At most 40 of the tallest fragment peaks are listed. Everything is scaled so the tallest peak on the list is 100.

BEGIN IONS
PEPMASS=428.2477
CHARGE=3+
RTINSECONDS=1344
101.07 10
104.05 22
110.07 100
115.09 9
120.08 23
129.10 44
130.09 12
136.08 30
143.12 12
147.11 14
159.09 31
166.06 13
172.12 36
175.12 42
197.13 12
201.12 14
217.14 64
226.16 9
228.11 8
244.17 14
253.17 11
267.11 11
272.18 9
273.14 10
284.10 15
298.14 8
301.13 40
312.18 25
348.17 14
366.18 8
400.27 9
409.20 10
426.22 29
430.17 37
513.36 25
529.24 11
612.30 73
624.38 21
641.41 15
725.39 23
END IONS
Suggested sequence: YHEVLQLRPK
Match confidence: 99%
Modifications: none | Formula: C59H95N17O15 | Theoretical neutral mass: 1281.7194 Da | Mass error: +1.5 ppm | Bonds covered: 8 of 9 | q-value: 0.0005 | Neutral mass: 1281.721 Da
Fragment matches: 101.07 is immonium Q; 110.07 is immonium H; 129.10 is y1-H2O+; 130.09 is y1-NH3+; 136.08 is immonium Y; 147.11 is y1+; 226.16 is y2-H2O+; 244.17 is y2+; 273.14 is a2+; 301.13 is b2+; 348.17 is HEV-H2O internal; 366.18 is HEV internal; 400.27 is y3+; 430.17 is b3+; 513.36 is y4+; 529.24 is b4+; 624.38 is y5-NH3+; 641.41 is y5+

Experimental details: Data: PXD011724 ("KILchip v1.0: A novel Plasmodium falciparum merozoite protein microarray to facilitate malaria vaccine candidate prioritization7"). The sample was digested using trypsin. What were the spectra measured on? Q Exactive.